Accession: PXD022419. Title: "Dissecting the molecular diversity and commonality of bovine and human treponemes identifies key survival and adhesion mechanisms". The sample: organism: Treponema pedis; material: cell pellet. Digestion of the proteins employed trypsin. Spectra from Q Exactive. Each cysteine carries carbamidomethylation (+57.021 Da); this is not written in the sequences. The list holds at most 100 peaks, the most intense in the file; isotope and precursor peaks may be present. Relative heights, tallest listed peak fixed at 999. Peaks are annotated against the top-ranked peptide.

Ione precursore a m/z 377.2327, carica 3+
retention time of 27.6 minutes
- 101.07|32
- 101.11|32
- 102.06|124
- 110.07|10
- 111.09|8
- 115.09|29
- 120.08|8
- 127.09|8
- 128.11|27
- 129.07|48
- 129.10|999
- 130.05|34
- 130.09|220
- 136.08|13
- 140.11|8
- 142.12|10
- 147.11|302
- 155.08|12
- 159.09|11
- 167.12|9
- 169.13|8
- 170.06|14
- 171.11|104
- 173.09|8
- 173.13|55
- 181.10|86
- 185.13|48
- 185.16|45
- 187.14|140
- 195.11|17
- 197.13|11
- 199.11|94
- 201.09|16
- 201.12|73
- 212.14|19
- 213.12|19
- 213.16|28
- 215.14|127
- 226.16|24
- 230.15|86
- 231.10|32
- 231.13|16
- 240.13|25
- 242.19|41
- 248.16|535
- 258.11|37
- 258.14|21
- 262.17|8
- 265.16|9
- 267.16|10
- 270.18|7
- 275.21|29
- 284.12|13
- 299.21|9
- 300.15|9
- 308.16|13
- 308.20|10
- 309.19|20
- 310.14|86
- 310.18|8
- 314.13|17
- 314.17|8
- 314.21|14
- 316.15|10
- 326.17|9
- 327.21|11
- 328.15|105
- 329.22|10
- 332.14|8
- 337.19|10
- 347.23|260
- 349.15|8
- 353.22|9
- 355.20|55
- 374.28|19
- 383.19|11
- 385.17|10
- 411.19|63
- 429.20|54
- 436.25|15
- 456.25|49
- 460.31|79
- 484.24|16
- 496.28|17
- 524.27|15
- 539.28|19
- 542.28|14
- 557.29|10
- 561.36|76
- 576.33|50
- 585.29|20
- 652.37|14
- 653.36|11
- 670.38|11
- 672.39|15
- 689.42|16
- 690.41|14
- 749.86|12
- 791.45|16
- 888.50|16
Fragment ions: immonium K 101.11, immonium E 102.06, y1-H2O 129.10, y1-NH3 130.09, y1 147.11, y2-H2O 230.15, y2-NH3 231.13, b2 242.19, y2 248.16, int. PTE-H2O 310.14, int. TET-H2O 314.13, int. TLV 314.21, int. KPT 327.21, int. PTE 328.15, y3-H2O 329.22, int. TET 332.14, y6-NH3++ 337.19, y3 347.23, int. PTET 429.20, int. KPTE 456.25, y4 460.31, int. PTETL 542.28, y5 561.36, b6-H2O 652.37, b6-NH3 653.36, b6 670.38, y6-H2O 672.39, y6 690.41, y7 791.45, y8 888.50
Candidate sequences:
1. LKPTETLVTK | 99%
PTMs: none
Precursor mass error: +0.7 ppm
Share of listed intensity explained: 64%
Backbone bonds with an ion: 8 of 9
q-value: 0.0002
Precursor neutral mass: 1128.676 Da